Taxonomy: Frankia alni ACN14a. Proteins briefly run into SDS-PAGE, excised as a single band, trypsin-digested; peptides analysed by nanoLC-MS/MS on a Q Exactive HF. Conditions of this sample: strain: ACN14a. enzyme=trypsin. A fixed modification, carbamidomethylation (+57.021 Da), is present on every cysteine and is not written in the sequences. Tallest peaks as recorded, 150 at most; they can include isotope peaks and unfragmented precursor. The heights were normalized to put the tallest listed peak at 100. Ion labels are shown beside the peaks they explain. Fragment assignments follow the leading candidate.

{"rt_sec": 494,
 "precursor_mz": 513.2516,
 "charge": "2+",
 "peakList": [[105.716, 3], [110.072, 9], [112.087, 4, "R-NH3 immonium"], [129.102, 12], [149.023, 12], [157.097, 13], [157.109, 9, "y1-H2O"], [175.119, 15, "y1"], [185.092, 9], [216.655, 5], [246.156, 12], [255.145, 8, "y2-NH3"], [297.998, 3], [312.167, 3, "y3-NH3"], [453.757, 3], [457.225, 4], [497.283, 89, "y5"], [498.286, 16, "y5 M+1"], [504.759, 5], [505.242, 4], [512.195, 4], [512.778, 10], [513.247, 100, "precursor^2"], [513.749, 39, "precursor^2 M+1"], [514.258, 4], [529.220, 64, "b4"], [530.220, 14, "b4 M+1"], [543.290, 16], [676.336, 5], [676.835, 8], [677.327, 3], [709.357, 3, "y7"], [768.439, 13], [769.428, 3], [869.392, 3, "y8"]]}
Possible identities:
  RCPDPAGPR 99%
Formula: C41H68N16O13S | Taxon: Frankia alni | Measured neutral mass: 1024.489 Da | Order not shown by the fragments: P3-D4, P5-P8